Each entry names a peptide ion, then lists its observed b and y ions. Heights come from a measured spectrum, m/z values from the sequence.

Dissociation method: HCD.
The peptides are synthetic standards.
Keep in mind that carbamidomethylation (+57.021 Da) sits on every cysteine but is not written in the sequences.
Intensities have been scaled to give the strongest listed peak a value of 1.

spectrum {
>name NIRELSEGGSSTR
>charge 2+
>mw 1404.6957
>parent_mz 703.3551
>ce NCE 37
> (175.119,1.00) "y1"
> (228.134,0.35) "b2"
> (276.167,0.08) "y2"
> (384.235,0.31) "b3"
> (513.278,0.09) "b4"
> (564.274,0.65) "y6"
> (626.362,0.08) "b5"
> (693.316,0.34) "y7"
> (780.348,0.77) "y8"
> (842.437,0.27) "b7"
> (893.432,0.69) "y9"
> (899.458,0.12) "b8"
> (956.480,0.29) "b9"
> (1022.475,0.92) "y10"
> (1130.544,0.22) "b11"
}

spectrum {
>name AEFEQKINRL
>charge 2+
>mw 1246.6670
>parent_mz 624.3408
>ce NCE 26
> (201.087,0.22) "b2"
> (288.203,0.04) "y2"
> (348.155,0.13) "b3"
> (386.245,0.04) "y6++"
> (402.246,0.23) "y3"
> (450.767,0.09) "y7++"
> (477.198,0.12) "b4"
> (515.330,0.33) "y4"
> (524.301,1.00) "y8++"
> (558.793,0.24) "b9++"
> (588.822,0.17) "y9++"
> (605.257,0.08) "b5"
> (643.425,0.32) "y5"
> (733.352,0.04) "b6"
> (771.484,0.34) "y6"
> (846.436,0.10) "b7"
> (900.526,0.20) "y7"
> (960.479,0.02) "b8"
> (1047.595,0.19) "y8"
}

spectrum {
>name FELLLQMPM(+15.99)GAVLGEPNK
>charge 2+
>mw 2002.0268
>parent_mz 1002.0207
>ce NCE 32
> (147.113,0.19) "y1"
> (261.156,0.15) "y2"
> (277.118,0.87) "b2"
> (358.208,0.57) "y3"
> (390.202,1.00) "b3"
> (503.286,0.48) "b4"
> (544.273,0.33) "y5"
> (564.790,0.14) "y11++"
> (657.357,0.18) "y6"
> (744.429,0.12) "b6"
> (875.470,0.15) "b7"
> (884.484,0.17) "y9"
> (1128.572,0.85) "y11"
> (1259.612,0.38) "y12"
> (1387.671,0.16) "y13"
> (1500.755,0.20) "y14"
}